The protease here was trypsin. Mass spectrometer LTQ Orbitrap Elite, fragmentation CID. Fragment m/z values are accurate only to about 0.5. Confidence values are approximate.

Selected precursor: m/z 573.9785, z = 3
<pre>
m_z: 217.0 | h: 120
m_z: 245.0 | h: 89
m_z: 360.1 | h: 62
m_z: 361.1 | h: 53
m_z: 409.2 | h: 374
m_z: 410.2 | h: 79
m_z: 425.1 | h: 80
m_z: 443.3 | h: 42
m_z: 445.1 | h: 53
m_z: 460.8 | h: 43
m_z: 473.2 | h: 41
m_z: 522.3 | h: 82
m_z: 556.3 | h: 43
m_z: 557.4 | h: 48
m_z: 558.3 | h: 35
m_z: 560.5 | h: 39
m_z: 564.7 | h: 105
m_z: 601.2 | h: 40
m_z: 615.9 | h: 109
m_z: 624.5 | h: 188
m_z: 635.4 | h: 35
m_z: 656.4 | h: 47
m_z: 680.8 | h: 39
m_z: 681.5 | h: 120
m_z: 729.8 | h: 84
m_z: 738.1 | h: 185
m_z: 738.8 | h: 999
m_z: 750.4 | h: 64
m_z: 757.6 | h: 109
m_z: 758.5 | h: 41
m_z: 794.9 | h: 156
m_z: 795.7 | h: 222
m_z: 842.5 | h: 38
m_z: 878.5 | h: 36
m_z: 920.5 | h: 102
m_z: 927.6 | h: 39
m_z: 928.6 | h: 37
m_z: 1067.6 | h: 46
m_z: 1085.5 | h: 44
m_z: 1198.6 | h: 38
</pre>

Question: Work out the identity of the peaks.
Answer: 409.2 y(3) +PHR, 522.3 y(4) +I, 635.4 y(5) +I, 750.4 y(6) +D, 878.5 y(7) +Q, 560.5 y(9)^2 +QI, 624.5 y(10)^2 +Q, 680.8 y(11)^2 +I, 738.8 y(12)^2 +D, 794.9 y(13)^2 +L, 245.0 b(2) +ML, 360.1 b(3) +D, 473.2 b(4) +I, 601.2 b(5) +Q, 842.5 b(7) +QI, 1085.5 b(9) +QD, 1198.6 b(10) +I, 656.4 b(11)^2 +I, 1067.6 b(9)-18, 217.0 a(2), 729.8 y(12)-17^2 or y(12)-18^2, 410.2 y(3) 13C

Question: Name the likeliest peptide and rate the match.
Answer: MLDIQQIQDIIPHR (0.99)